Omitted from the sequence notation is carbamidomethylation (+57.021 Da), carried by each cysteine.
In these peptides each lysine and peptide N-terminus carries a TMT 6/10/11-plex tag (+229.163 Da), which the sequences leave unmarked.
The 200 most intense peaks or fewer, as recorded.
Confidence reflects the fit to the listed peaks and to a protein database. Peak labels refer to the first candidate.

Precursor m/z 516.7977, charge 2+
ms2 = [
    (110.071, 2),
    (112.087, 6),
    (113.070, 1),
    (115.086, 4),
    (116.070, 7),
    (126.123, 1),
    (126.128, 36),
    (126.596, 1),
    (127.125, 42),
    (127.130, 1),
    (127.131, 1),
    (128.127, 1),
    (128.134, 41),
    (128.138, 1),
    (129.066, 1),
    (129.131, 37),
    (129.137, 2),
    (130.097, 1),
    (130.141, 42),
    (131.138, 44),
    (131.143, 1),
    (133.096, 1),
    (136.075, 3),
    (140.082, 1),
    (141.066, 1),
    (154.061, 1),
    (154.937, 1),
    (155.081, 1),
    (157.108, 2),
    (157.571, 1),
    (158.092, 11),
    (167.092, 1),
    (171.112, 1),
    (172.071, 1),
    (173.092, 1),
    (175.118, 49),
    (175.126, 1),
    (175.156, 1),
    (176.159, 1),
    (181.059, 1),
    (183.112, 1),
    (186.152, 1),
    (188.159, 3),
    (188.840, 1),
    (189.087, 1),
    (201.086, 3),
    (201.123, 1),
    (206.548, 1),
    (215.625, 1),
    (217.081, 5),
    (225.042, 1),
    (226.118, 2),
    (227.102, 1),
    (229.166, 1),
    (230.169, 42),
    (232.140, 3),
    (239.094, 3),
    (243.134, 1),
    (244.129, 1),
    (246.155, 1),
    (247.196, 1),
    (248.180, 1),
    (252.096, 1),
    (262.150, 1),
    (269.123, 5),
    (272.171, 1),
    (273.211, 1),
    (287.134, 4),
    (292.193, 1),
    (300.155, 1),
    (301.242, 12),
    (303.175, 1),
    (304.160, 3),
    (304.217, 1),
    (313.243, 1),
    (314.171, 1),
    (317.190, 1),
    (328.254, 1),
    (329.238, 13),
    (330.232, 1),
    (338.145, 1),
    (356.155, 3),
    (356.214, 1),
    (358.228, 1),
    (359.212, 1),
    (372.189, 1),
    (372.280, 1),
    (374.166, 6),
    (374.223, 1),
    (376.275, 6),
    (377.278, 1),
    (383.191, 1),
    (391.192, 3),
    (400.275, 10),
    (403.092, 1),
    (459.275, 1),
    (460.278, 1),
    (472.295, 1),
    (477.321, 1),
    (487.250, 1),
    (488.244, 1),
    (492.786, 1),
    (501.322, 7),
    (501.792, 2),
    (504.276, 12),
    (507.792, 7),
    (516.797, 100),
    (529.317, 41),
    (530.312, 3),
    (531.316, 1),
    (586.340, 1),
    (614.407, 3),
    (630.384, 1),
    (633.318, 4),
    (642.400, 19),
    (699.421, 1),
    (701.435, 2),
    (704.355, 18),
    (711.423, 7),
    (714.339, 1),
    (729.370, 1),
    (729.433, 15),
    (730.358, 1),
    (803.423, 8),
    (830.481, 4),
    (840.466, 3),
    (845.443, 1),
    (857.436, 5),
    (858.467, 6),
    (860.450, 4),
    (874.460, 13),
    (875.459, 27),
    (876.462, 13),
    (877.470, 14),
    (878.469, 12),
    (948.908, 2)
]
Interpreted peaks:
175.118  y1
304.160  y2
391.192  y3
504.276  y4
633.318  y5
704.355  y6
329.238  b1
400.275  b2
529.317  b3
642.400  b4
729.433  b5
858.467  b6
157.108  y1-H2O
158.092  y1-NH3
287.134  y2-NH3
374.166  y3-NH3
487.250  y4-NH3
244.129  y4-NH3²⁺
711.423  b5-H2O
840.466  b6-H2O
301.242  a1
372.280  a2
501.322  a3
614.407  a4
701.435  a5
830.481  a6
507.792  p-H2O²⁺
516.797  p²⁺
173.092  int. AE-CO
183.112  int. LS-H2O
189.087  int. SE-CO
201.086  int. AE
201.123  int. LS
217.081  int. SE
243.134  int. EL
314.171  int. AEL
112.087  immonium R-NH3
230.169  whole tag
126.123  tag reporter
126.128  tag reporter
127.125  tag reporter
127.130  tag reporter
127.131  tag reporter
128.127  tag reporter
128.134  tag reporter
128.138  tag reporter
129.131  tag reporter
129.137  tag reporter
130.141  tag reporter
131.138  tag reporter
131.143  tag reporter
Leading candidate: VAELSER
ID confidence: near certain, 99%
Modifications: only the fixed ones
Chemical formula: C41[13C]4H78N11[15N]O15
Calculated monoisotopic mass: 1031.5814 Da
Mass error: -0.5 ppm
Share of listed intensity explained: 78%
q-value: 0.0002
Source protein: Uncharacterized protein (CHLRE_12g542700v5, A0A2K3D6S4)
Location: 1192-1198
Organism: Chlamydomonas reinhardtii
Observed mass: 1031.581 Da
Residues whose order the peaks leave open: none

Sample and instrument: Origin (species): Chlamydomonas reinhardtii. Experimental condition: method: TMT 6-plex, Q Exactive Plus. For digestion, trypsin was used. Fragmentation was done with HCD.